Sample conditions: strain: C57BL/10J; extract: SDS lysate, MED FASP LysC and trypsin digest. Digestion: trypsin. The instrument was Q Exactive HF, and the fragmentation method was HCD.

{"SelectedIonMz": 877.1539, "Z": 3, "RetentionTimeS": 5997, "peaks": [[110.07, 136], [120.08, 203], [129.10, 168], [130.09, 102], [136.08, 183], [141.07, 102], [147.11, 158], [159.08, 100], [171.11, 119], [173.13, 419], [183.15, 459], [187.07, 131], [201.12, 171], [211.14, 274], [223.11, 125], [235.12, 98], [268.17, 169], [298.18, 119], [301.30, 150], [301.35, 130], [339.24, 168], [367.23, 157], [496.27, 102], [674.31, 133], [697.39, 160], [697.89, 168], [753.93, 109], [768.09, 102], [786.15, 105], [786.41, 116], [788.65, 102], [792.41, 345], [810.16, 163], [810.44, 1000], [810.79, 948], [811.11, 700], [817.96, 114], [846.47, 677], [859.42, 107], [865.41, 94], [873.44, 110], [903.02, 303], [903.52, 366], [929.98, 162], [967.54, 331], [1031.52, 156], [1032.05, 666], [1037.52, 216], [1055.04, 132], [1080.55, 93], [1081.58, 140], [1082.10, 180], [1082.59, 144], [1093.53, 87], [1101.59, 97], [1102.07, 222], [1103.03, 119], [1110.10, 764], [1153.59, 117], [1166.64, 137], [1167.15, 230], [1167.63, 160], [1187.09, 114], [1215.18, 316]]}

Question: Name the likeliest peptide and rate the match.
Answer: SLPLGVEELGQLPLAEGPCGRPLRK (high)

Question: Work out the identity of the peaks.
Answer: 129.10 y1-H2O+; 130.09 y1-NH3+; 147.11 y1+; 173.13 a2+; 201.12 b2+; 268.17 internal PLG; 298.18 b3+; 367.23 internal PLGV; 496.27 internal PLGVE; 697.39 y13++; 697.89 y13++ isotope; 753.93 y14++; 810.44 y23+++; 817.96 y15++; 846.47 y16++; 903.02 y17++; 903.52 y17++ isotope; 967.54 y18++; 1032.05 y19++; 1081.58 y20++; 1101.59 y21-NH3++; 1110.10 y21++; 1166.64 y22++; 1167.15 y22++ isotope; 1215.18 y23++